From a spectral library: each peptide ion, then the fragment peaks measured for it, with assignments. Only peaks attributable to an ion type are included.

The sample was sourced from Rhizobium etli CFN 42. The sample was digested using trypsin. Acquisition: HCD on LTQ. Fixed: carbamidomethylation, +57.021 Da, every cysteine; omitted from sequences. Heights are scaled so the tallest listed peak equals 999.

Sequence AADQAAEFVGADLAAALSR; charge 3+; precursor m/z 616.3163
115.087 Th, 49 [a2+]
120.081 Th, 138 [Imm-F]
129.066 Th, 45 [GA internal]
143.082 Th, 68 [b2+]
175.120 Th, 113 [y1+]
185.129 Th, 32 [LA internal]
201.124 Th, 74 [LS internal]
229.120 Th, 54 [DL internal]
244.094 Th, 217 [DQ internal]
245.125 Th, 42 [y2-NH3+]
258.110 Th, 57 [b3+]
262.152 Th, 144 [y2+]
300.157 Th, 42 [ADL internal]
315.131 Th, 65 [ADQ internal]
343.162 Th, 100 [VGAD internal]
348.156 Th, 32 [AEF internal]
357.178 Th, 44 [GADL internal]
375.237 Th, 205 [y3+]
386.170 Th, 92 [b4+]
429.213 Th, 28 [a5+]
440.179 Th, 42 [b5-NH3+]
446.274 Th, 416 [y4+]
457.206 Th, 143 [b5+]
517.311 Th, 947 [y5+]
528.243 Th, 114 [b6+]
588.349 Th, 999 [y6+]
639.275 Th, 46 [b7-H2O+]
640.264 Th, 30 [b7-NH3+]
657.286 Th, 221 [b7+]
701.434 Th, 251 [y7+]
786.345 Th, 68 [b8-H2O+]
804.355 Th, 318 [b8+]
816.461 Th, 328 [y8+]
885.413 Th, 33 [b9-H2O+]
887.497 Th, 98 [y9+]
903.425 Th, 251 [b9+]
926.507 Th, 30 [y10-H2O+]
944.520 Th, 575 [y10+]
960.445 Th, 107 [b10+]
1031.479 Th, 41 [b11+]
1043.592 Th, 52 [y11+]
1146.510 Th, 283 [b12+]
Conf.: 99%

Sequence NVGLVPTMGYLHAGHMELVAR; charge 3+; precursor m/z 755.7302
136.076 Th, 257 [Imm-Y]
175.120 Th, 321 [y1+]
186.125 Th, 405 [a2+]
214.120 Th, 301 [b2+]
271.141 Th, 227 [b3+]
384.226 Th, 207 [b4+]
698.871 Th, 90 [y12++]
718.390 Th, 137 [y6+]
891.946 Th, 999 [y16++]
912.476 Th, 136 [y8+]
941.482 Th, 166 [y17++]
941.981 Th, 225 [y17++ M+1]
966.494 Th, 296 [y9-NH3+]
983.516 Th, 167 [y9+]
1026.532 Th, 222 [y19++]
1120.571 Th, 240 [y10+]
1233.661 Th, 136 [y11+]
Conf.: 99%